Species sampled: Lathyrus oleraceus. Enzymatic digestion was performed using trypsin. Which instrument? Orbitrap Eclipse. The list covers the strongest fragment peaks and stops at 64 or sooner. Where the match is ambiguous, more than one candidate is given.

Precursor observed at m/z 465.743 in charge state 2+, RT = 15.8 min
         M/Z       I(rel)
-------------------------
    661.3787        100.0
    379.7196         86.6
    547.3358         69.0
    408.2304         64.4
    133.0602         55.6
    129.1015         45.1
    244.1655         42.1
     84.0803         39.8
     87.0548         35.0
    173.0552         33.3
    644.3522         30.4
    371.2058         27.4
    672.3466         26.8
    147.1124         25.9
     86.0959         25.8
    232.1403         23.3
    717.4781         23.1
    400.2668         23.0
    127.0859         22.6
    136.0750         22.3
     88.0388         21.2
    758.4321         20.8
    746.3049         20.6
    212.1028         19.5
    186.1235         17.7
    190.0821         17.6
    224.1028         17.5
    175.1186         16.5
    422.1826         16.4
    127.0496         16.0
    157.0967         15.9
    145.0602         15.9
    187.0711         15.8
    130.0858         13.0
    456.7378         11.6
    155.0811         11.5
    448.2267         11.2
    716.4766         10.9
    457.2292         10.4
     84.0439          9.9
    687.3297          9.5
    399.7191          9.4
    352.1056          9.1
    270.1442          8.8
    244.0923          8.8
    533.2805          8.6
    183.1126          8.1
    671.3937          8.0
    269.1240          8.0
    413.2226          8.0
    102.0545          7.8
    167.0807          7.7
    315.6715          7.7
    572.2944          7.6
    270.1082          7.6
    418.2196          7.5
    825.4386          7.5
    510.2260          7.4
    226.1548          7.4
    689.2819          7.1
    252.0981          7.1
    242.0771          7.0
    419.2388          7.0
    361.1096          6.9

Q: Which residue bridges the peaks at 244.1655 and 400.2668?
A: It works out to 156.1013, which fits arginine (R) (residue mass 156.1011).

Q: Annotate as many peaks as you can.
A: 147.1124 -> y1+ +K; 244.1655 -> y2+ +P; 400.2668 -> y3+ +R; 547.3358 -> y4+ +F; 661.3787 -> y5+ +N; 758.4321 -> y6+ +P; 379.7196 -> y6++; 408.2304 -> y7++ +G; 173.0552 -> b2+ +N[+0.9840]G; 270.1082 -> b3+ +P; 129.1015 -> y1-H2O+; 130.0858 -> y1-NH3+; 226.1548 -> y2-H2O+; 644.3522 -> y5-NH3+; 371.2058 -> y6-NH3++; 399.7191 -> y7-NH3++; 252.0981 -> b3-H2O+; 88.0388 -> a1+; 145.0602 -> a2+; 456.7378 -> prec-H2O++; 457.2292 -> prec-NH3++; 127.0859 -> int GP-CO; 155.0811 -> int GP; 212.1028 -> int PN; 269.1240 -> int GPN; 418.2196 -> int NFR; 84.0803 -> Imm-K-NH3; 87.0548 -> Imm-N

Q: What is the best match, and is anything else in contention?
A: N[+0.9840]GPNFRPK [very strong]

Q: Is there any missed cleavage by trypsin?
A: Zero.